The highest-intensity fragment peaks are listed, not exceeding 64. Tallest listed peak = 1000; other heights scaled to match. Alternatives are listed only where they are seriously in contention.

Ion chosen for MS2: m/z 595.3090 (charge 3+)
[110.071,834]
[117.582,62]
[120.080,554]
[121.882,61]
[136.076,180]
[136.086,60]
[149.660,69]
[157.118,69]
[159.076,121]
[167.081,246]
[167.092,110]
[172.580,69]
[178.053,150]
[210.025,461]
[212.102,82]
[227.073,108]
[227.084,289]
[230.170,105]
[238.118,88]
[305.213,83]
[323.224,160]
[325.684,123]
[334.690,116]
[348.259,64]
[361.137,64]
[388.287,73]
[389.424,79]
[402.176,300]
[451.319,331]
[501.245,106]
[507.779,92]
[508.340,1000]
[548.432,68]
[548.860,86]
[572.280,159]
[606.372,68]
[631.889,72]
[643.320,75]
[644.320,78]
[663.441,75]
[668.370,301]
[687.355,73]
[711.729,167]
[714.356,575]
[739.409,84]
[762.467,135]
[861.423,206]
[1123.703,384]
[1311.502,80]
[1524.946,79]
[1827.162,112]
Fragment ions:
110.071  imm(H)
120.080  imm(F)
136.076  imm(Y)
159.076  int SA
305.213  cleaved tag
334.690  y3^2+
402.176  b3
451.319  y1
501.245  b4
508.340  y2
572.280  b5
643.320  b6
668.370  y3
714.356  b7
739.409  y4
861.423  b8
Likeliest peptide: TYHVAAAFPSAC(+57.02)GK(+304.21)
P(correct): 99%
PTMs: carbamidomethylation on C12 and a TMTpro tag on K14
Chemical formula: C74[13C]7H123N19[15N]2O22S
Precursor mass error: +0.2 ppm
Matched intensity: 55%
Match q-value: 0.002
Measured neutral mass: 1782.905 Da

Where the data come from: Proteins were proteolysed with trypsin. The instrument was Orbitrap Exploris 480. Fragment peaks have been charge-reduced to 1+ wherever their charge could be determined.